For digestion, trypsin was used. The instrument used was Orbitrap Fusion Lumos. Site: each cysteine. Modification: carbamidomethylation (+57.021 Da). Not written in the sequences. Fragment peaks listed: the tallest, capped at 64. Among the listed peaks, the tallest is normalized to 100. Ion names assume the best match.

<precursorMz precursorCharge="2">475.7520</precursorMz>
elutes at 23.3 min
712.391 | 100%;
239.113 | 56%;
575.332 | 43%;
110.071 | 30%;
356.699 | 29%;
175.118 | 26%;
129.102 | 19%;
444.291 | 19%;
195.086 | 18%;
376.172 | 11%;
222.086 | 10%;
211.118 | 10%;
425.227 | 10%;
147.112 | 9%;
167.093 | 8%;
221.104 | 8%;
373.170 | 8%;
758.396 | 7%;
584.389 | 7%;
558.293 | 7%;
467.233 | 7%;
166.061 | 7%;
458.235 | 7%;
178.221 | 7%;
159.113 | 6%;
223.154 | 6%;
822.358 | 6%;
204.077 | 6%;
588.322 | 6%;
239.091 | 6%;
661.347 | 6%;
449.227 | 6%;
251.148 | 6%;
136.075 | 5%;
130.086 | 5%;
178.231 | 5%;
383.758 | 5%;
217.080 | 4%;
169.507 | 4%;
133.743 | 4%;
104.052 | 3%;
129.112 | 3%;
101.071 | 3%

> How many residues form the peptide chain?
The peptide is 8 residues long.

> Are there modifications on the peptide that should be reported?
Nope.

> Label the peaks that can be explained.
175.118: y1 +R, 444.291: y4 +GVI, 575.332: y5 +M, 712.391: y6 +H, 356.699: y6 2+, 425.227: y7 2+ +H, 239.113: b2 +TH, 376.172: b3 +H, 221.104: b2-H2O, 211.118: a2, 104.052: imm. M, 110.071: imm. H, 129.112: imm. R

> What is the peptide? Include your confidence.
1. THHMGVIR | 0.99

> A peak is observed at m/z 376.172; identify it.
m/z 376.172 is assigned as b3, that is, the first 3 residues (THH), charge 1+.